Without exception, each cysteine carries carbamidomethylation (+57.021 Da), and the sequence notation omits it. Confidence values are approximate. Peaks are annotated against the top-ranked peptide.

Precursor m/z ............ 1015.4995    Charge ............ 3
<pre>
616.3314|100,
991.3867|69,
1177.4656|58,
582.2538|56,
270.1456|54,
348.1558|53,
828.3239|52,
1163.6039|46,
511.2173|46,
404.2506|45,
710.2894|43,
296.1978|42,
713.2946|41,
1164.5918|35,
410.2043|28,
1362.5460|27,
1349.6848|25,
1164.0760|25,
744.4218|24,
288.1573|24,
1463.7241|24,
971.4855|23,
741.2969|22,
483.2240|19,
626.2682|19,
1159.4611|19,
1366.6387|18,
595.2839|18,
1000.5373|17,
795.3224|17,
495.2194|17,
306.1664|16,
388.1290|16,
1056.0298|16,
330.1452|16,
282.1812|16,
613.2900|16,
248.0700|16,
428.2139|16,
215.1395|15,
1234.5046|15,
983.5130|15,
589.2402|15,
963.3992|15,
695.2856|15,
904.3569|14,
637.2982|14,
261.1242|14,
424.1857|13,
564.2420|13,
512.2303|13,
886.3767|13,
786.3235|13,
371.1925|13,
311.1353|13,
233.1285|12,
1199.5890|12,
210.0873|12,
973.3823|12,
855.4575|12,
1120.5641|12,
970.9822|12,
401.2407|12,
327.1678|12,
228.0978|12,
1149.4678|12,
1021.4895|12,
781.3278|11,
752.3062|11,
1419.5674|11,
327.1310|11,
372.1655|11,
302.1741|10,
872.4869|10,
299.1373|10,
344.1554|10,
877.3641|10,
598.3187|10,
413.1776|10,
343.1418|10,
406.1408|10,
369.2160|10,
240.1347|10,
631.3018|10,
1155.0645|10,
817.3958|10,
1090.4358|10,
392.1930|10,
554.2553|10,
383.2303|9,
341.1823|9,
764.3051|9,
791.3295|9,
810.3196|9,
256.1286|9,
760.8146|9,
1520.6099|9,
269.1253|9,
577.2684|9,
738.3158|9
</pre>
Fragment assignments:
* 404.2506 = y4
* 616.3314 = y6
* 744.4218 = y7
* 872.4869 = y8
* 1000.5373 = y9
* 1163.6039 = y10
* 1349.6848 = y11
* 1463.7241 = y12
* 970.9822 = y16²⁺
* 1056.0298 = y18²⁺
* 401.2407 = b4
* 598.3187 = y6-H2O
* 855.4575 = y8-NH3
* 983.5130 = y9-NH3
* 1155.0645 = y20-NH3²⁺
* 296.1978 = b3-H2O
* 383.2303 = b4-H2O
* 341.1823 = internal KPD
* 344.1554 = internal ASQG
* 406.1408 = internal SCSA
* 971.4855 = y16²⁺ isotope
Proposed sequence: VTISCSASQGISNYLNWYQQKPDGTVK
Match confidence: high, 90%
Calculated monoisotopic mass: 3043.4709 Da | Bond coverage: 11 of 26 | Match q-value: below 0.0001 | Neutral mass: 3043.477 Da | Stretches of unproven order: V1-S4, C5-Q9, G10-I11, S12-L15, P22-D23, G24-K27

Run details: Proteolytic enzyme: trypsin. The spectra come from Q Exactive HF, and fragmentation was by HCD.